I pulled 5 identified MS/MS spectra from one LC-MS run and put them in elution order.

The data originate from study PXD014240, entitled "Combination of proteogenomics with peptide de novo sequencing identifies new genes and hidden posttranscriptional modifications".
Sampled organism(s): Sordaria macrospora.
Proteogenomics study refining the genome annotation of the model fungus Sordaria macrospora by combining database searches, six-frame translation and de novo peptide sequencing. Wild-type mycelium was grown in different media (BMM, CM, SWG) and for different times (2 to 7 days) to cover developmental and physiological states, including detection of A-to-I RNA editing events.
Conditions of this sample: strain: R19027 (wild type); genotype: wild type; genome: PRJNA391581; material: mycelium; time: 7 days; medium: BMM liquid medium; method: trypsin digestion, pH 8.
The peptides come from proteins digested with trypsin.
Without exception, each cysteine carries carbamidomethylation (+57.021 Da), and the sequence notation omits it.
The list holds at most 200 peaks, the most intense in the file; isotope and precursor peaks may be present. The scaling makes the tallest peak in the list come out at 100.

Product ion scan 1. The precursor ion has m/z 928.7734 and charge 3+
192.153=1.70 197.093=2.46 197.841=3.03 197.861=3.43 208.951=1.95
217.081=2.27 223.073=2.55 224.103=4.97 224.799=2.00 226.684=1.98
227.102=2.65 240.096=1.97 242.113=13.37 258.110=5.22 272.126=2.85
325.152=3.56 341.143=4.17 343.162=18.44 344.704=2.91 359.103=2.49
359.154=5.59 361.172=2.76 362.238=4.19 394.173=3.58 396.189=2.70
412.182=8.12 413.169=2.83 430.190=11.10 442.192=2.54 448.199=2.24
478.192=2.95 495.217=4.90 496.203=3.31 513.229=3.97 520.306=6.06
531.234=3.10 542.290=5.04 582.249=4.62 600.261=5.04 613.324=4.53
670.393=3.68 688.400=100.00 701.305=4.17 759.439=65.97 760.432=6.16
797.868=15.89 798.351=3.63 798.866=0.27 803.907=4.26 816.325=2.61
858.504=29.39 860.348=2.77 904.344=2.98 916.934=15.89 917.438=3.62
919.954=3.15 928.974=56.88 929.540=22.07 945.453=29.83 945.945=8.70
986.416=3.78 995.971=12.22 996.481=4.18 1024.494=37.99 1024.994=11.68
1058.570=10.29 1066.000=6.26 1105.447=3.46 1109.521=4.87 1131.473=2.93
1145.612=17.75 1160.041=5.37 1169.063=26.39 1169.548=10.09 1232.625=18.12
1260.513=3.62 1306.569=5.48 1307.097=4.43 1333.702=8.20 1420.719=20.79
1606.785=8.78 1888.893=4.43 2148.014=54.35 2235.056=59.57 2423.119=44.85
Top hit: ATSTSTSTGTGPEGESTSSEAVAPASASKK, confident
Modified residues: none; Order taken from the database: A1-T4, T6-T8, P12-E13, G14-E15, E20-A21, P24-A25, S26-A27, S28-K30
Annotated peaks: 217.081 internal ES, 227.102 internal PE, 242.113 b3-H2O+, 341.143 internal GPEG, 343.162 b4-H2O+, 344.704 y7++, 361.172 b4+, 362.238 y3+, 413.169 internal PEGE, 430.190 b5-H2O+, 448.199 b5+, 520.306 y5+, 531.234 b6-H2O+, 542.290 internal PASASK, 670.393 y7-H2O+, 688.400 y7+, 759.439 y8+, 803.907 y17++, 858.504 y9+, 916.934 y19++, 917.438 y19++ M+1, 945.453 y20++, 995.971 y21++, 996.481 y21++ M+1, 1024.494 y22++, 1024.994 y22++ M+1, 1058.570 y11+, 1066.000 y23-H2O++, 1109.521 y24-H2O++, 1145.612 y12+, 1160.041 y25-H2O++, 1169.063 y25++, 1232.625 y13+, 1333.702 y14+, 1420.719 y15+, 1606.785 y17+

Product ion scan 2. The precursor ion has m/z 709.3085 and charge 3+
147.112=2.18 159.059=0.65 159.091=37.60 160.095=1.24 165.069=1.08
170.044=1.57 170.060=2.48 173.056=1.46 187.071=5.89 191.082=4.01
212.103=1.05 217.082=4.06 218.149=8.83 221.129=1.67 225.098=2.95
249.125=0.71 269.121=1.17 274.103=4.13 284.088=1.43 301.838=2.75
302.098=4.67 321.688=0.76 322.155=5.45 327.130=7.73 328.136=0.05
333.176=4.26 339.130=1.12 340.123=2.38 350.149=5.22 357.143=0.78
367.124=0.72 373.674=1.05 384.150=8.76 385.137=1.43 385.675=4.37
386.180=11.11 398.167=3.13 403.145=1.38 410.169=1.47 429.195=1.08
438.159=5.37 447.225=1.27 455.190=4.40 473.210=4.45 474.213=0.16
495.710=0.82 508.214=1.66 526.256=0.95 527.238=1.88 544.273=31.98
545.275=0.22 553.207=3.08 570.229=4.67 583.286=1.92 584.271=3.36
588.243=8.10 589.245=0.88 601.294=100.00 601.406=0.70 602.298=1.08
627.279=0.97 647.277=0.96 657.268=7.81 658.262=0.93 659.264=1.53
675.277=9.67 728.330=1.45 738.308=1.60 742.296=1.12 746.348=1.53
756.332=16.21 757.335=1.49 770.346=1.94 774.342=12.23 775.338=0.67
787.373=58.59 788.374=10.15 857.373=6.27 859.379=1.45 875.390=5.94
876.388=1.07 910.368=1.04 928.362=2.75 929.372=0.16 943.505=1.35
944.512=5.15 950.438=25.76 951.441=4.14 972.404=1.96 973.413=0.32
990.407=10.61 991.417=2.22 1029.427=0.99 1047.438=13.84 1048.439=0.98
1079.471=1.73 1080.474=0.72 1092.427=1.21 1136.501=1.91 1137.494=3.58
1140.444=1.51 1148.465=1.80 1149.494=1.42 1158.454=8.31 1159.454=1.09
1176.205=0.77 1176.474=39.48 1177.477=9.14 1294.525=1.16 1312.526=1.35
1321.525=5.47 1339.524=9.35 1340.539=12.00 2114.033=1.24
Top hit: TFHSDSVTDGEYWGPNDAK, confident
Modified residues: none; Order taken from the database: T1-F2
Annotated peaks: 147.112 y1+, 159.091 immonium W, 160.095 immonium W M+1, 173.056 internal DG, 187.071 internal GE, 212.103 internal PN, 217.082 internal TD, 218.149 y2+, 221.129 a2+, 225.098 internal HS, 249.125 b2+, 274.103 internal TDG, 284.088 internal DGE-H2O, 302.098 internal DGE, 322.155 internal YW-CO, 327.130 internal PND, 328.136 internal PND M+1, 333.176 y3+, 340.123 internal HSD, 350.149 internal YW, 384.150 internal GPND, 385.675 y7-NH3++, 386.180 b3+, 398.167 internal PNDA, 403.145 internal TDGE, 429.195 b8-H2O++, 447.225 y4+, 473.210 b4+, 474.213 b4+ M+1, 495.710 b9++, 526.256 y5-H2O+, 527.238 y5-NH3+, 544.273 y5+, 545.275 y5+ M+1, 570.229 b5-H2O+, 583.286 y6-H2O+, 584.271 y6-NH3+, 588.243 b5+, 589.245 b5+ M+1, 601.294 y6+, 602.298 y6+ M+1, 647.277 a6+, 657.268 b6-H2O+, 675.277 b6+, 746.348 a7+, 756.332 b7-H2O+, 757.335 b7-H2O+ M+1, 770.346 y7-NH3+, 774.342 b7+, 787.373 y7+, 788.374 y7+ M+1, 857.373 b8-H2O+, 875.390 b8+, 876.388 b8+ M+1, 950.438 y8+, 951.441 y8+ M+1, 972.404 b9-H2O+, 973.413 b9-H2O+ M+1, 990.407 b9+, 991.417 b9+ M+1, 1029.427 b10-H2O+, 1047.438 b10+, 1048.439 b10+ M+1, 1079.471 y9+, 1080.474 y9+ M+1, 1136.501 y10+, 1158.454 b11-H2O+, 1159.454 b11-H2O+ M+1, 1176.474 b11+, 1177.477 b11+ M+1, 1321.525 b12-H2O+, 1339.524 b12+, 1340.539 b12+ M+1

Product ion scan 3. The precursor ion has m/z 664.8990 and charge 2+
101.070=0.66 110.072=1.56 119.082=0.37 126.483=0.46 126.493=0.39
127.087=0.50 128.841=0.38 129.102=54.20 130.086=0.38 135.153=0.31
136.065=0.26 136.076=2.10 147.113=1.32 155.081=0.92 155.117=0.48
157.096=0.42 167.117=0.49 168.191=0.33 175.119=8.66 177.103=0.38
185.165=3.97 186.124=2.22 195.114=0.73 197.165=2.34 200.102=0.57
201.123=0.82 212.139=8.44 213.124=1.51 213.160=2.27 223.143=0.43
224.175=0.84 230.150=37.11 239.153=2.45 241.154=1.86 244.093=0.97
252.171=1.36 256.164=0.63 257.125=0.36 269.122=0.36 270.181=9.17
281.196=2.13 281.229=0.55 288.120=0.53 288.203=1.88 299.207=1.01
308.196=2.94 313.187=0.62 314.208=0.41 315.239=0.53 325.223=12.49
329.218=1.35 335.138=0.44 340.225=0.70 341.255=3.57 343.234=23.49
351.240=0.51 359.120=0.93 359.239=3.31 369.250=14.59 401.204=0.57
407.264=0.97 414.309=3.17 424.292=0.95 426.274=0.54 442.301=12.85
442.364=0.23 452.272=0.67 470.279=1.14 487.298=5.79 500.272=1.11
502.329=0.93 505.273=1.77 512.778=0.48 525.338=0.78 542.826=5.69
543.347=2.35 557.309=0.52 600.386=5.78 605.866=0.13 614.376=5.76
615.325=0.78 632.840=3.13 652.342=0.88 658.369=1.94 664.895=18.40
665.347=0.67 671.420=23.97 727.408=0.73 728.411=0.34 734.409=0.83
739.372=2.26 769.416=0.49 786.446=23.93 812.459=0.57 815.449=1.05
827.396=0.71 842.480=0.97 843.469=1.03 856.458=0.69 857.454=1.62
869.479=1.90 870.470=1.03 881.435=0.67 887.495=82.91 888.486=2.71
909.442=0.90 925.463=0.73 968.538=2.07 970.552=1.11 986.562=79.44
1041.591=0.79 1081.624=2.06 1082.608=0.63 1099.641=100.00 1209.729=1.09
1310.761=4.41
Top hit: TKLVTDAIQAIR, confident
Modified residues: none; Order taken from the database: none
Annotated peaks: 101.070 immonium Q, 175.119 y1+, 185.165 internal LV-CO, 200.102 internal QA, 201.123 internal VT, 212.139 b2-H2O+, 213.124 b2-NH3+, 213.160 internal LV, 230.150 b2+, 288.120 internal TDA, 288.203 y2+, 313.187 internal AIQ, 314.208 internal LVT, 315.239 a3+, 325.223 b3-H2O+, 341.255 internal KLV, 343.234 b3+, 359.239 y3+, 401.204 internal TDAI, 414.309 a4+, 424.292 b4-H2O+, 426.274 internal IQAI, 442.301 b4+, 487.298 y4+, 525.338 b5-H2O+, 543.347 b5+, 600.386 y5+, 605.866 y11-NH3++, 614.376 y11++, 658.369 b6+, 664.895 precursor++, 671.420 y6+, 769.416 y7-NH3+, 786.446 y7+, 869.479 y8-H2O+, 870.470 y8-NH3+, 887.495 y8+, 970.552 b9+, 986.562 y9+, 1041.591 b10+, 1081.624 y10-H2O+, 1082.608 y10-NH3+, 1099.641 y10+, 1209.729 y11-H2O+

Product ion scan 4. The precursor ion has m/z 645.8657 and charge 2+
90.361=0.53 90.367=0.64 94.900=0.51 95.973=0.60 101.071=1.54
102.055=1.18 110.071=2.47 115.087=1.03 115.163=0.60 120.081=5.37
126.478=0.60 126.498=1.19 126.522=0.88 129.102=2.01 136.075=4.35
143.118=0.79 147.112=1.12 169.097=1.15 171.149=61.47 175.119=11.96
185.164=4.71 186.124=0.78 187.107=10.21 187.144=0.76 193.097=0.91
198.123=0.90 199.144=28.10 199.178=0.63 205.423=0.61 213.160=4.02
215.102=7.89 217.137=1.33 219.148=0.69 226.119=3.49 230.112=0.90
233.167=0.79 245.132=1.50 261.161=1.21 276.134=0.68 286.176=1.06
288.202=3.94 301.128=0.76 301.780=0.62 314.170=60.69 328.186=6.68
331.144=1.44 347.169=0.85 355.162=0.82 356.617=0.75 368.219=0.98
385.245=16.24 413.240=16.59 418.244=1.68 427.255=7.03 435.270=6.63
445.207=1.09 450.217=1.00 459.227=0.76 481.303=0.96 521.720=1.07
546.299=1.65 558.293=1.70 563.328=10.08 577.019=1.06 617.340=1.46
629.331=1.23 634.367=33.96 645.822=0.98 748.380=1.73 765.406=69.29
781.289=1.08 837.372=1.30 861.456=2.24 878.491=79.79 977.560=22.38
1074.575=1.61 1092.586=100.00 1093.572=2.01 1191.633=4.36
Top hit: VVDVIMAQFLR, confident
Modified residues: none; Order taken from the database: none
Annotated peaks: 101.071 immonium Q, 120.081 immonium F, 171.149 a2+, 175.119 y1+, 185.164 internal VI-CO, 187.107 internal VD-CO, 199.144 b2+, 213.160 internal VI, 215.102 internal VD, 217.137 internal IM-CO, 233.167 internal FL-CO, 245.132 internal IM, 261.161 internal FL, 276.134 internal QF, 286.176 a3+, 288.202 y2+, 314.170 b3+, 328.186 internal DVI, 331.144 internal MAQ, 347.169 internal AQF, 385.245 a4+, 413.240 b4+, 418.244 y3-NH3+, 427.255 internal VDVI, 435.270 y3+, 459.227 internal DVIM, 546.299 y4-NH3+, 563.328 y4+, 617.340 y5-NH3+, 634.367 y5+, 748.380 y6-NH3+, 765.406 y6+, 861.456 y7-NH3+, 878.491 y7+, 977.560 y8+, 1074.575 y9-H2O+, 1092.586 y9+

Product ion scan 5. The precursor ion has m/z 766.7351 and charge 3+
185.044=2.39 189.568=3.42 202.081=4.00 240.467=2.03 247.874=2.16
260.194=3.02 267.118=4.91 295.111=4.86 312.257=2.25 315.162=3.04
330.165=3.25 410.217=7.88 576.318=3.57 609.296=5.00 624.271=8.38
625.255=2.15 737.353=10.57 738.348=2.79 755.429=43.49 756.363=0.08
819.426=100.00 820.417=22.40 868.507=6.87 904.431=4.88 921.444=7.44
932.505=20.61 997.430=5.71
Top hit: M[Oxidation]FTEVLTTISNIIPLSM[Oxidation]DLK, probable
Modified residues: oxidation on M1 and oxidation on M17; Order taken from the database: M1-F2, T3-V5, T7-I12, P14-L15, S16-D18, L19-K20
Annotated peaks: 202.081 internal SN, 260.194 y2+, 267.118 a2+, 295.111 b2+, 330.165 internal TEV, 410.217 y7++, 609.296 y5+, 624.271 b5+, 737.353 b6+, 755.429 y7-CH4SO+, 819.426 y7+, 868.507 y8-CH4SO+, 921.444 b8-H2O+, 932.505 y8+